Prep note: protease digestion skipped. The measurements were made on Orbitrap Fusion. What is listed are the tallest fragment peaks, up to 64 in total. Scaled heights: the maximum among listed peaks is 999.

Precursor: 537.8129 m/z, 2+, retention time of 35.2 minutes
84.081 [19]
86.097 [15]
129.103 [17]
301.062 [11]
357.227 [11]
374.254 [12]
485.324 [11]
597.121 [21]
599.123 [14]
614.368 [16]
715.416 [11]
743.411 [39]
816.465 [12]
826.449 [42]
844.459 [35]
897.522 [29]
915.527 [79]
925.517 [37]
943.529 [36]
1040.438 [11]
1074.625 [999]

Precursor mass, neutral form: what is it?
1073.611 Da, where the mass equals 2 times (m/z − 1.00728).

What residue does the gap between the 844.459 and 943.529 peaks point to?
Subtraction gives 99.070, which matches the residue mass of valine (V) (99.068).

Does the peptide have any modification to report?
Nope.

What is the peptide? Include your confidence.
- RLSKEETVL 0.99

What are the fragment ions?
357.227 (b3), 485.324 (b4), 614.368 (b5), 743.411 (b6), 844.459 (b7), 943.529 (b8), 826.449 (b7-H2O), 925.517 (b8-H2O), 715.416 (a6), 816.465 (a7), 1074.625 (precursor), 84.081 (Imm-K-NH3), 86.097 (Imm-L/I)